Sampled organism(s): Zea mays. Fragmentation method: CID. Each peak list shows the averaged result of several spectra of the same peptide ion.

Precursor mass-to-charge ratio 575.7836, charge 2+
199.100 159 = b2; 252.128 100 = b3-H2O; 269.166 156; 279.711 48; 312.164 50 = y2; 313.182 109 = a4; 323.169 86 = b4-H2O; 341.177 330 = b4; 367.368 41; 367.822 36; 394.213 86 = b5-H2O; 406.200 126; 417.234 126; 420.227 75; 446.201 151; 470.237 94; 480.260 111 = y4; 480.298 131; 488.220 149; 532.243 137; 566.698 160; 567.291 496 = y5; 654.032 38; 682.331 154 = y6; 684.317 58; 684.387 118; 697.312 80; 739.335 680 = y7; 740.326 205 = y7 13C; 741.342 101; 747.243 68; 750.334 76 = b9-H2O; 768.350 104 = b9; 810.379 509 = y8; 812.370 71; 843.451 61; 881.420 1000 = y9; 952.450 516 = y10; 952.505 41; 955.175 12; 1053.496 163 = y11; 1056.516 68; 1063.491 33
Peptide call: PTAAAGDSPAHR
ID confidence: 0.99
Competing matches: none found
PTMs: none
Formula: C47H75N17O17
Monoisotopic mass: 1149.5527 Da
Cleavages seen: 10 of 11
Residues whose order the peaks leave open: H11-R12